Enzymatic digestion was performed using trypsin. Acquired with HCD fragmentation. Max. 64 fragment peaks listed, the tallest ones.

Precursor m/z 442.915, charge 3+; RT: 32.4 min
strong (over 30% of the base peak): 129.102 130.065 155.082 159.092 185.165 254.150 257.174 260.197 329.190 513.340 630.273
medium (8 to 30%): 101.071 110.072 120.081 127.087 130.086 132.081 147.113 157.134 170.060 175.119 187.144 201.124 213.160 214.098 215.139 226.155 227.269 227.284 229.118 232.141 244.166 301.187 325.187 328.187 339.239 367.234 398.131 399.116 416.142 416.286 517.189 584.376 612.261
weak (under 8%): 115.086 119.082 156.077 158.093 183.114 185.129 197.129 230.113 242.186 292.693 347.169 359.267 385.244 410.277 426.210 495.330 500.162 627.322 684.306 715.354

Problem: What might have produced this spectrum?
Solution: ITQGDDLAPGVLK, probability 99%

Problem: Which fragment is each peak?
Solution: 147.113 [y1], 260.197 [y2], 359.267 [y3], 416.286 [y4], 513.340 [y5], 257.174 [y5(2+)], 584.376 [y6], 292.693 [y6(2+)], 215.139 [b2], 630.273 [b6], 129.102 [y1-18], 130.086 [y1-17], 242.186 [y2-18], 197.129 [b2-18], 325.187 [b3-18], 612.261 [b6-18], 187.144 [a2], 254.150 [int. PGV], 367.234 [int. PGVL], 416.142 [int. QGDD], 101.071 [Imm-Q]